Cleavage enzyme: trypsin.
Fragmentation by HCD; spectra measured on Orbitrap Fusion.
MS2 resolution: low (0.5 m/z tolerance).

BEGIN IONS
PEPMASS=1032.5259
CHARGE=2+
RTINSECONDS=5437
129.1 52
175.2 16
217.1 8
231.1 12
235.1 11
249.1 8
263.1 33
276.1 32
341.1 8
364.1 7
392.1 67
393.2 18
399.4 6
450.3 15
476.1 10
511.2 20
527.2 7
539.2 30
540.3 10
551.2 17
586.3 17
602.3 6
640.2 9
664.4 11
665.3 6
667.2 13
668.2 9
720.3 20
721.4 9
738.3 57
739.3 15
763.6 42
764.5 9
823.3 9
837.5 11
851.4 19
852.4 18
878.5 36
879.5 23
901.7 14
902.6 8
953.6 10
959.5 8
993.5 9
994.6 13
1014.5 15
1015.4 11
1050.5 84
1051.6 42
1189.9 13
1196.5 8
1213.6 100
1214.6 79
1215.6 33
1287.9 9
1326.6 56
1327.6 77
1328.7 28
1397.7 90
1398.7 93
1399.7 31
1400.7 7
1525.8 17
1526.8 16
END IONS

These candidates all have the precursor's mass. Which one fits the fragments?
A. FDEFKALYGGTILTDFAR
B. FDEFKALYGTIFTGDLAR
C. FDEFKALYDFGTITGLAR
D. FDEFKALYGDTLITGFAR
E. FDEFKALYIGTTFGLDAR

The peptide is FDEFKALYGDTLITGFAR (D). Totals of matched b and y ions: 17 for A, 16 for B, 15 for C, 22 for D and 16 for E.

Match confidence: 99%
Assigned peaks: 175.2 y(1); 235.1 a(2); 263.1 b(2); 364.1 a(3); 392.1 b(3); 393.2 y(3); 450.3 y(4); 511.2 a(4); 527.2 b(9)-H2O++; 539.2 b(4); 540.3 b(4) isotope; 551.2 y(5); 664.4 y(6); 665.3 y(6) isotope; 667.2 b(5); 720.3 b(6)-H2O; 738.3 b(6); 739.3 b(6) isotope; 763.6 y(14)++; 851.4 b(7); 878.5 y(8); 879.5 y(8) isotope; 901.7 y(16)++; 993.5 y(9); 1014.5 b(8); 1015.4 b(8) isotope; 1050.5 y(10); 1051.6 y(10) isotope; 1196.5 y(11)-NH3; 1213.6 y(11); 1214.6 y(11) isotope; 1326.6 y(12); 1397.7 y(13); 1398.7 y(13) isotope; 1400.7 b(12); 1525.8 y(14); 1526.8 y(14) isotope